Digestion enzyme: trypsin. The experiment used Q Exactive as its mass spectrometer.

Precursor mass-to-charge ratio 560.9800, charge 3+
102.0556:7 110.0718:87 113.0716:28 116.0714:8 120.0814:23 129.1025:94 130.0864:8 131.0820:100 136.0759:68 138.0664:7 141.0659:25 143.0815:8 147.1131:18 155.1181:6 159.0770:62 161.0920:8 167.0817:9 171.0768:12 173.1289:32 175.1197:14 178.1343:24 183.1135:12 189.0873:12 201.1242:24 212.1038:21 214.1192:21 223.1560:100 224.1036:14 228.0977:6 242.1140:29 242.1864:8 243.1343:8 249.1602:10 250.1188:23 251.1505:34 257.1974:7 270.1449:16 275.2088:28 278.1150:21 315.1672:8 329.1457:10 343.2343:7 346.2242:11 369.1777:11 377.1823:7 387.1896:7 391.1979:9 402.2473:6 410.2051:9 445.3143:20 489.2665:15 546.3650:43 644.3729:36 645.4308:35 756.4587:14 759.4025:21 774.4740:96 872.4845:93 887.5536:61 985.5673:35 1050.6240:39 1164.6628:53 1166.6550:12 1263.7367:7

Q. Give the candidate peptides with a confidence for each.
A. ASASTVNYIEVTGLKK - confident

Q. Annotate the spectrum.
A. 131.0820 a2+, 774.4740 y7+, 129.1025 y1-H2O+, 136.0759 Imm-Y, 159.0770 b2+, 887.5536 y8+, 1164.6628 y10+, 546.3650 y5+, 1050.6240 y9+, 645.4308 y6+, 173.1289 int(TV-CO), 275.2088 y2+, 141.0659 b2-H2O+, 201.1242 int(TV), 250.1188 int(NY-CO), 212.1038 b3-H2O+, 759.4025 b15-NH3++, 278.1150 int(NY), 214.1192 int(VN), 445.3143 y4+, 147.1131 y1+, 756.4587 y7-H2O+, 171.0768 int(ST-H2O), 189.0873 int(ST), 183.1135 int(TV-H2O), 391.1979 int(NYI), 161.0920 int(ST-CO), 315.1672 int(TVN), 243.1343 int(IE), 242.1864 int(LK), 130.0864 y1-NH3+, 1263.7367 y11+, 377.1823 int(VNY), 102.0556 Imm-E, 257.1974 y2-H2O+, 387.1896 int(EVTG)
Apparently also in the isolation window: HIIDIENIR, charge 2, m/z 561.82; its peaks: 175.1197 y1+, 251.1505 b2+, 402.2473 y3+, 644.3729 y5+, 872.4845 y7+, 985.5673 y8+